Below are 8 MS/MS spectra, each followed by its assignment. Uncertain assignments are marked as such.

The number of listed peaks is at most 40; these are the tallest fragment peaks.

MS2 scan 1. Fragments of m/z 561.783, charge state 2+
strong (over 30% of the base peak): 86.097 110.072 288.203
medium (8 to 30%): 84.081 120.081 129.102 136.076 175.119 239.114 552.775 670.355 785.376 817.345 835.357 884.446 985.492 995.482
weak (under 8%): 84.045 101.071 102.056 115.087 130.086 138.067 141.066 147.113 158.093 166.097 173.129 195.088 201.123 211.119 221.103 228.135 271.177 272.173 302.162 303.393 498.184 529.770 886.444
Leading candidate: HTVDD(-h2o)GLDIR - 40%; or HTVDDGLD(-h2o)IR - 40%
The site of the modification is ambiguous.
What each peak is for the leading candidate: immonium L/I = 86.097, immonium H = 110.072, y1-NH3 = 158.093, int. TV-CO = 173.129, y1 = 175.119, int. TV = 201.123, a2 = 211.119, b2-H2O = 221.103, b2 = 239.114, y2-NH3 = 271.177, y2 = 288.203, parent-H2O++ = 552.775, y6 = 670.355, y7 = 785.376, b8-H2O = 817.345, b8 = 835.357, y8 = 884.446, y9 = 985.492

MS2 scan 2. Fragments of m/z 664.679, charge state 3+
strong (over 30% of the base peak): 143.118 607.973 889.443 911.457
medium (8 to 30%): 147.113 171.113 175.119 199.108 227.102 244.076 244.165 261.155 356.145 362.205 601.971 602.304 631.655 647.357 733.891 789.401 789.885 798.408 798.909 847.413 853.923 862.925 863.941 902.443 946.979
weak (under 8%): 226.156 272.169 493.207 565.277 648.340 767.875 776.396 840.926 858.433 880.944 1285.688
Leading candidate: VAPEEHPVLLTEAPLNPK plus a potassium ion in place of a proton (+37.956 Da), site not determined - 40%
What each peak is: a2 = 143.118, y1 = 147.113, b2 = 171.113, int. PE-CO = 199.108, y2-H2O = 226.156, int. PE = 227.102, y2 = 244.165, int. PEE = 356.145, int. PEEH = 493.207, y16+++ = 607.973, y17+++ = 631.655, y13++ = 733.891, y14-H2O++ = 789.401, y14++ = 798.408, y14++ isotope = 798.909, y15-H2O++ = 853.923, y16++ = 911.457, y17++ = 946.979

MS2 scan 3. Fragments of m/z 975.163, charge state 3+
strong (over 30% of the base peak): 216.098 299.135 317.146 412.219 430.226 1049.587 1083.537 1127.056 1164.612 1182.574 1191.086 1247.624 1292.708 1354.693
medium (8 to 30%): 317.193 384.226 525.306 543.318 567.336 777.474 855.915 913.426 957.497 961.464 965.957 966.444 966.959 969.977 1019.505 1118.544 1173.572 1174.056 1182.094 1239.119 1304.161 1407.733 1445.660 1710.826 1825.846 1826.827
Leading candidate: SQTIIQSGAVIDC(pam)EDKN(deam)GNTPLHIAAR - 95%
Modified residues: propionamide on C13 and deamidation on N17
Theoretical neutral mass: 2922.4505 Da
Cleavages seen: 17 of 26
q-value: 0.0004
What each peak is: b2 = 216.098, b3-H2O = 299.135, b3 = 317.146, y3 = 317.193, b4-H2O = 412.219, b4 = 430.226, b5 = 543.318, y5 = 567.336, y7 = 777.474, y15++ = 855.915, y16++ = 913.426, y17-NH3++ = 961.464, y17++ = 969.977, y18++ = 1019.505, y10 = 1049.587, y20++ = 1083.537, y21-NH3++ = 1118.544, y21++ = 1127.056, y11 = 1164.612, y22-NH3++ = 1182.574, y22++ = 1191.086, y23-NH3++ = 1239.119, y23++ = 1247.624, y12 = 1292.708, y25++ = 1354.693, y13 = 1407.733, y15 = 1710.826, y16 = 1825.846

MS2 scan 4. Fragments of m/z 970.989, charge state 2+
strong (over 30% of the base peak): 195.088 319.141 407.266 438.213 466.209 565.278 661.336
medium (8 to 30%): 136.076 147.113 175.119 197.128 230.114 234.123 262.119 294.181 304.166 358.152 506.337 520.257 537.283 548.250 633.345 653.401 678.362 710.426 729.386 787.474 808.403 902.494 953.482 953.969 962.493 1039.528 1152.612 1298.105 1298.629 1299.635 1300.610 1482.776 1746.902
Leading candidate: GHYTE(-h2o)GAELVDSVLDVVR - 20%; or GHYTEGAE(-h2o)LVDSVLDVVR - 15%
The site of the modification is ambiguous.
What each peak is for the leading candidate: immonium Y = 136.076, y1 = 175.119, b2 = 195.088, b3 = 358.152, y7 = 787.474, y8 = 902.494, parent-NH3++ = 962.493, y14 = 1482.776, y16 = 1746.902

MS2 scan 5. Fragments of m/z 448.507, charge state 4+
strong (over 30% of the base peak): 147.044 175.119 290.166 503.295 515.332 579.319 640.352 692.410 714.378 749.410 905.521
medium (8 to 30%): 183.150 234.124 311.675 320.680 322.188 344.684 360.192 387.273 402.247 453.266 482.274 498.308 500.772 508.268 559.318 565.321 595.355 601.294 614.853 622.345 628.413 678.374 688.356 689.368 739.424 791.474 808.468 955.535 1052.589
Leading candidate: PIRPDIVNFVHTNLR - 99%
Modified residues: none
Theoretical neutral mass: 1789.9951 Da
Cleavages seen: 10 of 14
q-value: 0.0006
What each peak is: y1 = 175.119, a2 = 183.150, b5++ = 290.166, y5-H2O++ = 311.675, y5++ = 320.680, y3 = 402.247, b8++ = 453.266, int. IRPD = 482.274, y8++ = 500.772, y4 = 503.295, y14+++ = 565.321, b5 = 579.319, y5-H2O = 622.345, y5 = 640.352, b6 = 692.410, y6 = 739.424, b7 = 791.474, b8 = 905.521, b9 = 1052.589

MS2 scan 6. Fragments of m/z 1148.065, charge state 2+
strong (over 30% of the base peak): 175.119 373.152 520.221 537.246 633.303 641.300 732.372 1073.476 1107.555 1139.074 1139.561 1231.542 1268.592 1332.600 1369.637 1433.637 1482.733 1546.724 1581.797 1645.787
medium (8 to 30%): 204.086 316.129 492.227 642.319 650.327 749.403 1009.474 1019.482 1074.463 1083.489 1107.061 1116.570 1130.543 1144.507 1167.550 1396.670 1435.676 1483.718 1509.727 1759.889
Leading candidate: no confident match

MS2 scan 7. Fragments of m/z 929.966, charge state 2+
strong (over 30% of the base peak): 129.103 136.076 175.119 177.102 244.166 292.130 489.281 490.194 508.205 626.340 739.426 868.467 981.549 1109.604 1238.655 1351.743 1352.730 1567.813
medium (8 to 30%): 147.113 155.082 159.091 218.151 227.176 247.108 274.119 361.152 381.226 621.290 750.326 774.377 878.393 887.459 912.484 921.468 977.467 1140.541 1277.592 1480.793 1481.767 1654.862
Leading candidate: (cam)-FSSELEQIELHNSIR - 90%
Modified residues: carbamidomethylation on the N-terminus
Theoretical neutral mass: 1857.9221 Da
Cleavages seen: 12 of 14
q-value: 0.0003
What each peak is: y1 = 175.119, a1 = 177.102, b2-H2O = 274.119, b2 = 292.130, b3-H2O = 361.152, y4 = 489.281, b4-H2O = 490.194, b4 = 508.205, b5 = 621.290, y5 = 626.340, y6 = 739.426, b6 = 750.326, y7 = 868.467, b7 = 878.393, parent-NH3++ = 921.468, y8 = 981.549, y9 = 1109.604, y10 = 1238.655, y11 = 1351.743, y12 = 1480.793, y13 = 1567.813, y14 = 1654.862

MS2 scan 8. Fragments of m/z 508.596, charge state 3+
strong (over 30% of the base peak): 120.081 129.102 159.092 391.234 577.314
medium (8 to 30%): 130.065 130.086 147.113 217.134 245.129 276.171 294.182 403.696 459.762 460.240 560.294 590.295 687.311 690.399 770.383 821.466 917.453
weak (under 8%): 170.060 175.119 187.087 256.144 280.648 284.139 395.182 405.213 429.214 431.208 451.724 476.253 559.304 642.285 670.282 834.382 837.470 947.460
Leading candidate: FKEANN(-nh3)FLWPFK - 70%
What each peak is: immonium F = 120.081, y1-H2O = 129.102, y1-NH3 = 130.086, y1 = 147.113, immonium W = 159.092, int. PF-CO = 217.134, int. PF = 245.129, int. WP-CO = 256.144, b2 = 276.171, y4-NH3++ = 280.648, int. WP = 284.139, y2 = 294.182, y3 = 391.234, b3 = 405.213, int. WPF = 431.208, b4 = 476.253, y4-H2O = 559.304, y4 = 577.314, b5 = 590.295, b6-NH3 = 670.282, b6 = 687.311, y5 = 690.399, b7 = 834.382, y6 = 837.470, y7-NH3 = 917.453, b8 = 947.460

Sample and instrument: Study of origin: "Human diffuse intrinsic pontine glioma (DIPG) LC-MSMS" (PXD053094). The sample analysed here came from Homo sapiens. Whole-cell lysates of DIPG cells immunoprecipitated with anti-Flag affinity gel, eluates run on SDS-PAGE, Coomassie-stained bands excised, in-gel digested and analysed by LC-MS/MS on a Q Exactive HF; database search against human UniProt at 1% FDR. Sample details: material: anti-Flag immunoprecipitate from whole-cell lysate; extract: Flag affinity pull-down, SDS-PAGE gel bands. The protease used was trypsin. These are HCD spectra acquired on Q Exactive HF.